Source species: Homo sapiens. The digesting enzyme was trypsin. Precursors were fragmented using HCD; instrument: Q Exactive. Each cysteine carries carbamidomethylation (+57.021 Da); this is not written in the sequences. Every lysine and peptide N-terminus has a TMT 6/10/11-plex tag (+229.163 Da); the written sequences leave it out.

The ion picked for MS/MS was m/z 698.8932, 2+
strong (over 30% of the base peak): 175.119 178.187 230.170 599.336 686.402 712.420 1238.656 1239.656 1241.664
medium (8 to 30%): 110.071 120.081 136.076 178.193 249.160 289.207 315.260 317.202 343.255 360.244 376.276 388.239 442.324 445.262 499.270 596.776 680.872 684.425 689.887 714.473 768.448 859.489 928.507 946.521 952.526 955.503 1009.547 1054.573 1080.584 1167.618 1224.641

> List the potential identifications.
SAGPGLFSYIR
How sure: 99%

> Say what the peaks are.
175.119 is y1; 952.526 is y8; 1009.547 is y9; 1080.584 is y10; 317.202 is b1; 388.239 is b2; 445.262 is b3; 599.336 is b5; 712.420 is b6; 859.489 is b7; 946.521 is b8; 928.507 is b8-18; 289.207 is a1; 360.244 is a2; 684.425 is a6; 689.887 is precursor-18^2; 120.081 is imm(F); 136.076 is imm(Y); 230.170 is cleaved tag

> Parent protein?
Amino acid transporter heavy chain SLC3A2 (SLC3A2, P08195), residues 545 to 555.

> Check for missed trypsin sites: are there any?
There are none.